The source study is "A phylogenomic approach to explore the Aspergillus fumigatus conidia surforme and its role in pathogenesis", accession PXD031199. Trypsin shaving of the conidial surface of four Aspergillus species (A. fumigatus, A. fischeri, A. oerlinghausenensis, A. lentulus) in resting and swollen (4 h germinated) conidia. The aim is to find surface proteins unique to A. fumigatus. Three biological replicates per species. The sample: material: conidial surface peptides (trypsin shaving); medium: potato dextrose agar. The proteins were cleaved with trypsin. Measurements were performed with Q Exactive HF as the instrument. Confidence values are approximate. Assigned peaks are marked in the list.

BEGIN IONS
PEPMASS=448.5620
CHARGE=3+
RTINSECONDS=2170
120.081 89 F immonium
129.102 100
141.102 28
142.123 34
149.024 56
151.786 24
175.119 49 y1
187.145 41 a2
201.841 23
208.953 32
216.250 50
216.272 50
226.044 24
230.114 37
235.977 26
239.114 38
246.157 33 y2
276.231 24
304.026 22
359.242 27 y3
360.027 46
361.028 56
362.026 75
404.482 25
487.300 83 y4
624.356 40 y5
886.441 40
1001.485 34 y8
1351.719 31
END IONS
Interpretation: ITQDDFHQIAR, 0.99
Calculated monoisotopic mass: 1342.6630 Da
Mass error: +0.9 ppm
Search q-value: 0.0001
Precursor neutral mass: 1342.664 Da
Residues the ladder does not order: I1-Q3, D4-F6